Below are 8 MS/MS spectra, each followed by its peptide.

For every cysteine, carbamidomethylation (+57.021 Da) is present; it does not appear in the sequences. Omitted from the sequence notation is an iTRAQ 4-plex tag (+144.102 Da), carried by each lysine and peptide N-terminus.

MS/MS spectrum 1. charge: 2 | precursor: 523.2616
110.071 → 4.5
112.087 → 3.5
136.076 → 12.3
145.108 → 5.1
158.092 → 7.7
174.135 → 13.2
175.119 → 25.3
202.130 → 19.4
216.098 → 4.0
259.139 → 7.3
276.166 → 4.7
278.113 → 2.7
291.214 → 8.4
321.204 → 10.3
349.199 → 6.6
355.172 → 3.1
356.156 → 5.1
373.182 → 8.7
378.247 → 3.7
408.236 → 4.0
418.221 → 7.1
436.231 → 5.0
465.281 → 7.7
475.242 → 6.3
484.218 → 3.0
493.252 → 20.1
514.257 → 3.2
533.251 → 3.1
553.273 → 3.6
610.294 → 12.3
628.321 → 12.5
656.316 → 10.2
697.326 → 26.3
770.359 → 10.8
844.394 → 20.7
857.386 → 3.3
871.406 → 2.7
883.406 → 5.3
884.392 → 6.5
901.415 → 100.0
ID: GFSGYNTR (99%)
Modified residues: only the fixed ones
Ion assignments: 112.087 imm. R-NH3; 136.076 imm. Y; 145.108 intact tag; 158.092 y1-NH3; 174.135 a1; 175.119 y1; 202.130 b1; 216.098 int(NT); 259.139 y2-NH3; 276.166 y2; 278.113 int(YN); 321.204 a2; 349.199 b2; 373.182 y3-NH3; 408.236 a3; 418.221 b3-H2O; 436.231 b3; 475.242 b4-H2O; 493.252 b4; 514.257 precursor-H2O(2+); 553.273 y4; 610.294 y5; 628.321 a5; 656.316 b5; 697.326 y6; 770.359 b6; 844.394 y7; 871.406 b7

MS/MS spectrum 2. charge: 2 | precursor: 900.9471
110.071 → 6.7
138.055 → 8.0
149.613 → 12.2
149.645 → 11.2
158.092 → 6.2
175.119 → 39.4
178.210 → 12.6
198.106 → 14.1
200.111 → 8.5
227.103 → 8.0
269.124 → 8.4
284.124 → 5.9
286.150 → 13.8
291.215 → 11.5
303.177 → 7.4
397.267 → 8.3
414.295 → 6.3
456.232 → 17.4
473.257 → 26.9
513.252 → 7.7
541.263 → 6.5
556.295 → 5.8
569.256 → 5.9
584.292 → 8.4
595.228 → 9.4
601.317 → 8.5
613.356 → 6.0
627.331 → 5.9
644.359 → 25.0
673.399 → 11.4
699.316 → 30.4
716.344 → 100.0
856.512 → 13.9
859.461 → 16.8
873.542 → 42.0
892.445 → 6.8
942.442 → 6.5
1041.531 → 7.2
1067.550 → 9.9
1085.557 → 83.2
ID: RGDGADPEGEGVTLQR (90%)
Modified residues: only the fixed ones
Ion assignments: 158.092 y1-NH3; 175.119 y1; 227.103 int(PE); 284.124 int(ADP); 286.150 y2-NH3; 303.177 y2; 456.232 b3-NH3; 473.257 b3; 513.252 b4-NH3; 569.256 int(PEGEGV); 584.292 b5-NH3; 601.317 b5; 673.399 y6; 699.316 b6-NH3; 716.344 b6; 859.461 y8; 892.445 precursor-NH3(2+); 942.442 b8; 1067.550 y10-H2O; 1085.557 y10

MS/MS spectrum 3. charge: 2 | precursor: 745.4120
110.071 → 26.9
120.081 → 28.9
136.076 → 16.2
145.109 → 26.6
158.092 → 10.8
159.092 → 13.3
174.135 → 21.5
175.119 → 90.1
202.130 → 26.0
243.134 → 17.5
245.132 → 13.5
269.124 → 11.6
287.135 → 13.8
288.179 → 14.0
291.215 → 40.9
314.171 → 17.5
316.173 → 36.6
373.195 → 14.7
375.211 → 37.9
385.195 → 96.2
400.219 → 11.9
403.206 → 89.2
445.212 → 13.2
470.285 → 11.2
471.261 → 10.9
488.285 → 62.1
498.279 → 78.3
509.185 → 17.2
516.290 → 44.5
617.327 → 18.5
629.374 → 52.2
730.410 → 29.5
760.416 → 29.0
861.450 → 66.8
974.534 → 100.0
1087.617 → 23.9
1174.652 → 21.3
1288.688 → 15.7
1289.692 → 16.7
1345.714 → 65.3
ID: GNSIIMLEALER (99%)
Modified residues: only the fixed ones
Ion assignments: 145.109 intact tag; 158.092 y1-NH3; 174.135 a1; 175.119 y1; 202.130 b1; 243.134 int(LE); 245.132 int(IM); 287.135 y2-NH3; 288.179 a2; 314.171 int(LEA); 316.173 b2; 375.211 a3; 385.195 b3-H2O; 400.219 y3-NH3; 403.206 b3; 445.212 int(MLEA); 471.261 y4-NH3; 488.285 y4; 498.279 b4-H2O; 516.290 b4; 617.327 y5; 629.374 b5; 730.410 y6; 760.416 b6; 861.450 y7; 974.534 y8; 1087.617 y9; 1174.652 y10; 1288.688 y11; 1289.692 y11+i

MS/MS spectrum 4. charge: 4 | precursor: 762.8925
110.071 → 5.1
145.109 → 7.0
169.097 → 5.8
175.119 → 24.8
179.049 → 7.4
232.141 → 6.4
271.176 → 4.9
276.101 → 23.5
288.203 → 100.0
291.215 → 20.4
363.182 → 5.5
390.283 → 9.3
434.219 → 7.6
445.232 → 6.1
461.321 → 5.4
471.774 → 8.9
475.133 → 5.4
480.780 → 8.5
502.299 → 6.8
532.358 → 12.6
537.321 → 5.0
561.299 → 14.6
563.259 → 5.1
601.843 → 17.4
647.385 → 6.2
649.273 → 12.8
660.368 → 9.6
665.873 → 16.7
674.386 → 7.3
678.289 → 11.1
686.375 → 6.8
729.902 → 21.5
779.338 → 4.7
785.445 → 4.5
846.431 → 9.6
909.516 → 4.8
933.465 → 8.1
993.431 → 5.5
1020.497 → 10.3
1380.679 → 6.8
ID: KVGHYSLEQQPAVSSESSGEVGSLER (90%)
Modified residues: only the fixed ones
Ion assignments: 110.071 imm. H; 145.109 intact tag; 175.119 y1; 471.774 b6-H2O(2+); 480.780 b6(2+); 537.321 b7(2+); 561.299 y5; 601.843 b8(2+); 660.368 y6; 665.873 b9(2+); 729.902 b10(2+); 846.431 y8; 933.465 y9; 1020.497 y10

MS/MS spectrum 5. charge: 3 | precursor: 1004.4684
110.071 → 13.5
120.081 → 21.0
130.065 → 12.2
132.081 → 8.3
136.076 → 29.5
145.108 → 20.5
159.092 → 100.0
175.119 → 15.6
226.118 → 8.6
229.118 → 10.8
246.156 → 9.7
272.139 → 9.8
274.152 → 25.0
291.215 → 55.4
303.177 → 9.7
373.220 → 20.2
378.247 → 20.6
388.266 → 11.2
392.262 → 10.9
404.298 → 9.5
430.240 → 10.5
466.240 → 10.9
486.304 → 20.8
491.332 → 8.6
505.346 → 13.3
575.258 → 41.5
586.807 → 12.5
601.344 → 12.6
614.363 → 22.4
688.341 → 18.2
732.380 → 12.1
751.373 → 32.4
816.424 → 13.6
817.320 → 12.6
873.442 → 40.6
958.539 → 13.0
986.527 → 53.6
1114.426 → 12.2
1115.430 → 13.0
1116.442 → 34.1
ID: GTYLGDWYSVNWMEDSDVEDLTK (90%)
Modified residues: only the fixed ones
Ion assignments: 136.076 imm. Y; 145.108 intact tag; 159.092 imm. W; 291.215 y1; 303.177 b2; 392.262 y2; 466.240 b3; 505.346 y3; 751.373 b6

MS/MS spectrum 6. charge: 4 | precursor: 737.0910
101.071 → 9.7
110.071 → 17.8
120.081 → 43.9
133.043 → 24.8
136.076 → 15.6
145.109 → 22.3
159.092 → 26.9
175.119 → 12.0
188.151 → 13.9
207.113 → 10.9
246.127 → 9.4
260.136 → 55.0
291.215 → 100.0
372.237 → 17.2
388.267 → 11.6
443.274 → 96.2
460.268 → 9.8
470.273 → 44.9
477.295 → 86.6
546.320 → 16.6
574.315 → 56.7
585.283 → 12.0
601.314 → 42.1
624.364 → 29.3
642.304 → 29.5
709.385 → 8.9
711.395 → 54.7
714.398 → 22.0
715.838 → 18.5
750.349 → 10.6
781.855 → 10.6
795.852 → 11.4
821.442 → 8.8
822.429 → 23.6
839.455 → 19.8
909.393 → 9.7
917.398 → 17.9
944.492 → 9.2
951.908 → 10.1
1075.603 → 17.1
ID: DPLMLTCGHNFCQDCIQSFWK (99%)
Modified residues: only the fixed ones
Ion assignments: 101.071 imm. Q; 110.071 imm. H; 120.081 imm. F; 133.043 imm. C(cam); 145.109 intact tag; 159.092 imm. W; 260.136 b1; 291.215 y1; 460.268 y2-NH3; 470.273 b3; 477.295 y2; 585.283 b9(2+); 601.314 b4; 624.364 y3; 642.304 b10(2+); 711.395 y4; 714.398 b5; 715.838 b11(2+); 795.852 b12(2+); 821.442 y5-H2O; 822.429 y5-NH3; 839.455 y5; 917.398 b14(2+)

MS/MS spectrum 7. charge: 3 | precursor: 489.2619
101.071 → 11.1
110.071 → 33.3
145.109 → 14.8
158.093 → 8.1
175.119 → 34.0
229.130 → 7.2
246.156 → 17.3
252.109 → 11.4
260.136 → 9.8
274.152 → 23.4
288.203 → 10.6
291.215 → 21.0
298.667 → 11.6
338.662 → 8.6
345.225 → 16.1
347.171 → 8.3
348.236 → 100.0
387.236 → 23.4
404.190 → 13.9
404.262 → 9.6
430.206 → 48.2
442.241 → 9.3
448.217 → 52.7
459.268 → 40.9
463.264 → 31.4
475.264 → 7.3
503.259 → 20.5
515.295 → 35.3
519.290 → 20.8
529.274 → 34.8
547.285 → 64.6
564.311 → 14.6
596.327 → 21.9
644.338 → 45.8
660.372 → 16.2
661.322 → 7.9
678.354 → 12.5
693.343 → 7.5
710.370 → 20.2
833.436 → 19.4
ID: DSTVLQNTDGK (99%)
Modified residues: only the fixed ones
Ion assignments: 101.071 imm. Q; 145.109 intact tag; 260.136 b1; 291.215 y1; 347.171 b2; 348.236 y2; 430.206 b3-H2O; 448.217 b3; 463.264 y3; 519.290 a4; 529.274 b4-H2O; 547.285 b4; 564.311 y4; 660.372 b5; 661.322 y5-NH3; 678.354 y5

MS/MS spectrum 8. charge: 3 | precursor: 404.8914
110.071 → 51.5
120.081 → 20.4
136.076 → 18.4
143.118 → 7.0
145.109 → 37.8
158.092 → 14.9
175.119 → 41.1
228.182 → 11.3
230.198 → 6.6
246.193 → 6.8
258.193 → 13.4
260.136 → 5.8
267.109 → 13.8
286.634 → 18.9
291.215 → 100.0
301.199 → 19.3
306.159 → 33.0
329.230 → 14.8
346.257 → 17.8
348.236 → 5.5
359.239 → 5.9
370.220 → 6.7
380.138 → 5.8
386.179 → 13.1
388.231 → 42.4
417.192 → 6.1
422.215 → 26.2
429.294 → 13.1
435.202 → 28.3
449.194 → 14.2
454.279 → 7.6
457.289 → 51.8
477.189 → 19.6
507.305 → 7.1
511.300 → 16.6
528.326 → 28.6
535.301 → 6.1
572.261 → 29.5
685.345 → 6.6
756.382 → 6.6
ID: LAQALHEMR (99%)
Modified residues: only the fixed ones
Ion assignments: 110.071 imm. H; 145.109 intact tag; 158.092 y1-NH3; 175.119 y1; 230.198 a1; 258.193 b1; 267.109 int(HE); 286.634 y4(2+); 306.159 y2; 329.230 b2; 417.192 y3-H2O; 429.294 a3; 435.202 y3; 457.289 b3; 511.300 b4-NH3; 528.326 b4; 572.261 y4; 685.345 y5; 756.382 y6

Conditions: The sample material stems from Mus musculus. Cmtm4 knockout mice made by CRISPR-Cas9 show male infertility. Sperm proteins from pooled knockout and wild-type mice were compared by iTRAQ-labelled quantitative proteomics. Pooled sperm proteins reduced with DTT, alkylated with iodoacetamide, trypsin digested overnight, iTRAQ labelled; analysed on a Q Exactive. Recorded for this sample: material: sperm; itraq mix: Cmtm4 knockout and wild type. Digestion was done with trypsin. Source instrument: Q Exactive.